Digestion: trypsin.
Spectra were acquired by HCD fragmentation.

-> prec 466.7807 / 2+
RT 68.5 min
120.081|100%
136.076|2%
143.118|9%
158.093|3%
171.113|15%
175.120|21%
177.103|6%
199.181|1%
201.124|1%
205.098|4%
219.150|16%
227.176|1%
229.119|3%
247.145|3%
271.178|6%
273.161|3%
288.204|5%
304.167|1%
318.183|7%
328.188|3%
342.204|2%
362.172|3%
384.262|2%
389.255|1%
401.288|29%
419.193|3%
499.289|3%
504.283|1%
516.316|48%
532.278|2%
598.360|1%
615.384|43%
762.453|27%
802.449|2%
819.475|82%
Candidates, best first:
  LGFVDLLR - 99%
PTMs: none
Molecular formula: C44H73N11O11
Calculated monoisotopic mass: 931.5491 Da
Precursor error: -2.4 ppm
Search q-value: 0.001
Precursor neutral mass: 931.547 Da
Termini: one end was not made by the enzyme
Stretches of unproven order: none
Assigned peaks: 120.081 -> imm(F), 819.475 -> y(7), 516.316 -> y(4), 615.384 -> y(5), 401.288 -> y(3), 762.453 -> y(6), 175.120 -> y(1), 219.150 -> int. FV-CO, 171.113 -> b(2), 143.118 -> a(2), 318.183 -> b(3), 271.178 -> y(2)-NH3, 177.103 -> int. GF-CO, 288.204 -> y(2), 205.098 -> int. GF, 247.145 -> int. FV, 499.289 -> y(4)-NH3, 362.172 -> int. FVD, 229.119 -> int. DL, 419.193 -> int. GFVD, 328.188 -> int. VDL, 158.093 -> y(1)-NH3, 384.262 -> y(3)-NH3, 532.278 -> b(5), 802.449 -> y(7)-NH3, 342.204 -> int. DLL, 199.181 -> int. LL-CO, 227.176 -> int. LL, 201.124 -> int. DL-CO, 598.360 -> y(5)-NH3, 304.167 -> int. GFV, 504.283 -> a(5)